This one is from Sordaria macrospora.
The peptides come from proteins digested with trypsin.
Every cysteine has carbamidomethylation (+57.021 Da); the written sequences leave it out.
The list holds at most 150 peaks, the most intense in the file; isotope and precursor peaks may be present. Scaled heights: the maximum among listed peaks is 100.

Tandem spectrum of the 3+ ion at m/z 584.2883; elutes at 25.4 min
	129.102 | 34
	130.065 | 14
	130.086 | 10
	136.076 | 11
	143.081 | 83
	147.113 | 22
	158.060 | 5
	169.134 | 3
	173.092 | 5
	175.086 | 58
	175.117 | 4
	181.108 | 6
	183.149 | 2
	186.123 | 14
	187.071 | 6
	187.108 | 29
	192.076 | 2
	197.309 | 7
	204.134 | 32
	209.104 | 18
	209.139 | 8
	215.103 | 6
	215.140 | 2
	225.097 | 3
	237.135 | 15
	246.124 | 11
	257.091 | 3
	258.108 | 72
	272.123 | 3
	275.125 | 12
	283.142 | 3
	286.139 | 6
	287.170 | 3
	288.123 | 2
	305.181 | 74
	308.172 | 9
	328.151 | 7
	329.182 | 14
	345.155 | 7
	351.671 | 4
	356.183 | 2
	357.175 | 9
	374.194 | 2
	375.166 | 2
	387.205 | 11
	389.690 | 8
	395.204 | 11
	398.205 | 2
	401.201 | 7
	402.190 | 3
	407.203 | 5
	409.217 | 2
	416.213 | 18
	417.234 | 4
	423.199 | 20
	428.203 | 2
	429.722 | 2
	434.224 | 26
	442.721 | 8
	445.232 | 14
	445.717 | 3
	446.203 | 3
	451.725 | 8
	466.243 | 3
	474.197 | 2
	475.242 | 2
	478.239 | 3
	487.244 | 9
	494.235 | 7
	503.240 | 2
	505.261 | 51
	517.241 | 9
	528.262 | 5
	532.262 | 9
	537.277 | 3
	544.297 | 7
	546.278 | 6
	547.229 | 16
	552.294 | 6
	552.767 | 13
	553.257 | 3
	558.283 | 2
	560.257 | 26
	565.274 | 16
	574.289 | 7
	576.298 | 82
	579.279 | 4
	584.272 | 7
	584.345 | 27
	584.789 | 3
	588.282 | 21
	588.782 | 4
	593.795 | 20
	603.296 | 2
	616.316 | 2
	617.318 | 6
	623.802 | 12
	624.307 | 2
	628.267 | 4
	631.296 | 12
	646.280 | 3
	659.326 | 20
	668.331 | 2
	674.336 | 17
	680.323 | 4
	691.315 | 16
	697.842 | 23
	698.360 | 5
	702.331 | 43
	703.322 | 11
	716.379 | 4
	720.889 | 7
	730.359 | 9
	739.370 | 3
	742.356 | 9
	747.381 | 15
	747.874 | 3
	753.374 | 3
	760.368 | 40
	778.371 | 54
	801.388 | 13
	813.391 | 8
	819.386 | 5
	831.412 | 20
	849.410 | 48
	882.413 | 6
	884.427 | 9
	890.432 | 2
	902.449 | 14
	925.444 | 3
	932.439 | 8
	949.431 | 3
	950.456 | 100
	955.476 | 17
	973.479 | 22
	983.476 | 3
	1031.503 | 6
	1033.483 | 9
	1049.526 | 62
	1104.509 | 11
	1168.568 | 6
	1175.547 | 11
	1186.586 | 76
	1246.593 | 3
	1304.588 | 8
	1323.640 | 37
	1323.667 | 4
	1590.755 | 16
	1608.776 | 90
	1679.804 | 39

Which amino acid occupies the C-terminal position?
Lysine, K.

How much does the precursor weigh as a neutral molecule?
From (m/z − 1.00728) × 3 we get 1749.843 Da.

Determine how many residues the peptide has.
Residues: 17.

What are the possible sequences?
1. AADVAHHVTAW[Oxidation]AAETGK, 0.90

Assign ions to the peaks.
129.102 is y1-H2O; 130.086 is y1-NH3; 143.081 is b2; 147.113 is y1; 173.092 is internal TA; 186.123 is y2-H2O; 187.071 is internal AD; 187.108 is y2-NH3; 204.134 is y2; 209.104 is y4-NH3 2+; 209.139 is internal HV-CO; 215.103 is internal DV; 237.135 is internal HV; 258.108 is b3; 272.123 is internal AAE; 275.125 is internal HH; 283.142 is b6 2+; 286.139 is internal ADV; 287.170 is y3-H2O; 305.181 is y3; 308.172 is internal VAH; 329.182 is a4; 345.155 is internal AW[Oxidation]A; 351.671 is b7 2+; 357.175 is b4; 374.194 is internal HHV; 375.166 is internal TAW[Oxidation]; 389.690 is y7 2+; 401.201 is b8 2+; 409.217 is internal HVTA; 416.213 is y4-H2O; 423.199 is internal DVAH; 434.224 is y4; 442.721 is b9-H2O 2+; 445.232 is internal VAHH; 446.203 is internal TAW[Oxidation]A; 451.725 is b9 2+; 474.197 is internal W[Oxidation]AAE; 475.242 is internal HHVT; 478.239 is b10-H2O 2+; 487.244 is b10 2+; 505.261 is y5; 537.277 is a6; 558.283 is y6-H2O; 565.274 is b6; 576.298 is y6; 579.279 is b11-H2O 2+; 588.282 is b11 2+; 588.782 is b11 2+ iso1; 593.795 is y11 2+; 623.802 is b12 2+; 624.307 is b12 2+ iso1; 659.326 is b13 2+; 674.336 is a7; 697.842 is y13 2+; 702.331 is b7; 747.381 is y14 2+; 760.368 is y7-H2O; 778.371 is y7; 849.410 is y8; 902.449 is b9; 932.439 is y9-H2O; 950.456 is y9; 955.476 is b10-H2O; 973.479 is b10; 1049.526 is y10; 1168.568 is y11-H2O; 1175.547 is b11; 1186.586 is y11; 1246.593 is b12; 1323.640 is y12; 1590.755 is y15-H2O; 1608.776 is y15; 1679.804 is y16

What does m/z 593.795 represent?
Ion y11 2+ is the peak at m/z 593.795: the last 11 residues (HVTAWAAETGK), charge 2+.

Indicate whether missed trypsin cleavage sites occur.
It has none.

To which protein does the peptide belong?
PH domain-containing protein (SMACR_00211, A0A8S9A1B3), residues 124 to 140.